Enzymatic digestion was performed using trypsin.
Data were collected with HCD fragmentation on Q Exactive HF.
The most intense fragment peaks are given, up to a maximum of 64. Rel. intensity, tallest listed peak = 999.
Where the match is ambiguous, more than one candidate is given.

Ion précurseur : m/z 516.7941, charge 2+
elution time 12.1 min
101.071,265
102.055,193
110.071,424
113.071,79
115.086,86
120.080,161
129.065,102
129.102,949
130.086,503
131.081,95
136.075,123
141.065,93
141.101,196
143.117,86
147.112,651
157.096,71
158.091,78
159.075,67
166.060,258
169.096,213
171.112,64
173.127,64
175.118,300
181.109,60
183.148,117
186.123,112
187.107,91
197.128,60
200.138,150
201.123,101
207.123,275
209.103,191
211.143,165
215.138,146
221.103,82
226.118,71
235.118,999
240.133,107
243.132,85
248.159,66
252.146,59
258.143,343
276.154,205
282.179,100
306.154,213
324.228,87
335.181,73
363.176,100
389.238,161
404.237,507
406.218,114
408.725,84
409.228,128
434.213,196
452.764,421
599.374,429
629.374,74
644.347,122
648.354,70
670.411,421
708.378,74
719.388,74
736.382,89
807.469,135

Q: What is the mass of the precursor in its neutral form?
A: The m/z less the proton mass (1.00728), all multiplied by 2, is 1031.574 Da.

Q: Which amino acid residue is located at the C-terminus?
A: Lysine, written K.

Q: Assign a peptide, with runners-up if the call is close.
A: GAPHAPLIEK
Est. probability: 0.99
Competing matches: none found

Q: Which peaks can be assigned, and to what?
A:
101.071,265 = a2
102.055,193 = E immonium
110.071,424 = H immonium
113.071,79 = none
115.086,86 = none
120.080,161 = none
129.065,102 = b2
129.102,949 = y1-H2O
130.086,503 = y1-NH3
131.081,95 = none
136.075,123 = none
141.065,93 = none
141.101,196 = int AP-CO
143.117,86 = none
147.112,651 = y1
157.096,71 = none
158.091,78 = none
159.075,67 = none
166.060,258 = none
169.096,213 = int AP
171.112,64 = none
173.127,64 = none
175.118,300 = none
181.109,60 = int HA-CO
183.148,117 = int PL-CO
186.123,112 = none
187.107,91 = none
197.128,60 = none
200.138,150 = none
201.123,101 = none
207.123,275 = int PH-CO
209.103,191 = int HA
211.143,165 = int PL
215.138,146 = int IE-CO
221.103,82 = none
226.118,71 = b3
235.118,999 = int PH
240.133,107 = none
243.132,85 = int IE
248.159,66 = none
252.146,59 = none
258.143,343 = y2-H2O
276.154,205 = y2
282.179,100 = int APL
306.154,213 = int APH
324.228,87 = int PLI
335.181,73 = a4
363.176,100 = b4
389.238,161 = y3
404.237,507 = y7++
406.218,114 = a5
408.725,84 = none
409.228,128 = none
434.213,196 = b5
452.764,421 = y8++
599.374,429 = y5
629.374,74 = int PHAPLI
644.347,122 = b7
648.354,70 = none
670.411,421 = y6
708.378,74 = none
719.388,74 = none
736.382,89 = none
807.469,135 = y7

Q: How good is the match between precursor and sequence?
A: Theory gives m/z 516.7955; the error is then -2.6 ppm.

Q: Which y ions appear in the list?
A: y1, y2, y3, y5, y6, y7 and y8.

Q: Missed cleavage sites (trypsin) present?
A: Count: 0.

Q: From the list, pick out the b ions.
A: b2, b3, b4, b5 and b7.